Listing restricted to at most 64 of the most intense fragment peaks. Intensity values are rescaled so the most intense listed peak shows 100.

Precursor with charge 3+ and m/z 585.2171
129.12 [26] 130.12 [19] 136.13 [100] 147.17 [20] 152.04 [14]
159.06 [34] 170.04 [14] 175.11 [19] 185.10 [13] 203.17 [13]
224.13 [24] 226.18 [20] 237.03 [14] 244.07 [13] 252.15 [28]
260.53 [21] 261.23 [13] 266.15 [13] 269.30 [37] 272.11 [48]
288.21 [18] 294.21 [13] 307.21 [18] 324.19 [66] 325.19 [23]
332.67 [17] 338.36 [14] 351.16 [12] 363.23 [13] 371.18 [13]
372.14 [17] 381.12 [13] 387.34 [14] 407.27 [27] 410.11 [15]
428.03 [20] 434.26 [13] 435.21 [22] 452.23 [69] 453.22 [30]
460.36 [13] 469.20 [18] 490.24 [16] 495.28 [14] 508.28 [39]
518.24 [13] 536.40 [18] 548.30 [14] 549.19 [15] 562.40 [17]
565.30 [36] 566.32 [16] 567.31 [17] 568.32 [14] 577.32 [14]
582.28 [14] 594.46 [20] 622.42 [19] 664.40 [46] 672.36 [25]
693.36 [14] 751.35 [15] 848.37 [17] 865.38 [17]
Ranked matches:
1) WHQLQNENHVS(ph)S(ph)D - 99%
Molecular formula: C67H98N22O30P2
Calculated mass: 1752.6294 Da
Matched intensity: 28%
From protein: Rabphilin-3A (Rph3a, P47708)
Location: 669-681
Measured neutral mass: 1752.629 Da
What each peak is: 159.06 = imm W | 203.17 = y2-H3PO4 | 324.19 = b2 | 434.26 = b3-H2O | 435.21 = b3-NH3 | 452.23 = b3 | 469.20 = y4-H3PO4 or b7 2+ | 508.28 = b12-H3PO4 3+ | 548.30 = b4-NH3 | 565.30 = b4 | 566.32 = b4 isotope | 567.31 = y4 | 594.46 = b9 2+ | 693.36 = b5

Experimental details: In terms of species, the sample is from Mus musculus. Instrument of acquisition: Orbitrap Fusion Lumos. Low-resolution MS/MS; allow 0.5 m/z on fragment masses.